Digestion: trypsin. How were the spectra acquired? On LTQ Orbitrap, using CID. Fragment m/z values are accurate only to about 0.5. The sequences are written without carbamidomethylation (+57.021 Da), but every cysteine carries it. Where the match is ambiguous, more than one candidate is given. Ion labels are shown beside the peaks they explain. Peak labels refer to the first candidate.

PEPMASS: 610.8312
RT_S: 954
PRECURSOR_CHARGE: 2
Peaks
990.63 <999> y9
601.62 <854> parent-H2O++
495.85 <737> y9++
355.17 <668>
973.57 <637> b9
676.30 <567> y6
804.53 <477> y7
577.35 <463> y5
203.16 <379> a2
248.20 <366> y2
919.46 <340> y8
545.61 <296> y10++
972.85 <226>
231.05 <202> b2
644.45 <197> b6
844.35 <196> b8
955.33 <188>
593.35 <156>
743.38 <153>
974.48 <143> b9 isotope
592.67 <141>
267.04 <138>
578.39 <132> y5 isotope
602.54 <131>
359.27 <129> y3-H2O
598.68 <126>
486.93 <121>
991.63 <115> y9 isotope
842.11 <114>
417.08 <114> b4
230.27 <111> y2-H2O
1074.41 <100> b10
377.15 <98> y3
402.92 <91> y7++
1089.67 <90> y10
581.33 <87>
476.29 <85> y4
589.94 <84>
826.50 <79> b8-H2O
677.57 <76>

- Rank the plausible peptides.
  1. MVADKVTVETK, near certain, 99%

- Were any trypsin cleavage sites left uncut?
  Yes, 1; the enzyme did not cut after K5.

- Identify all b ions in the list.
  b2, b4, b6, b8, b9 and b10.

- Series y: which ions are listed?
  y2, y3, y4, y5, y6, y7, y8, y9 and y10.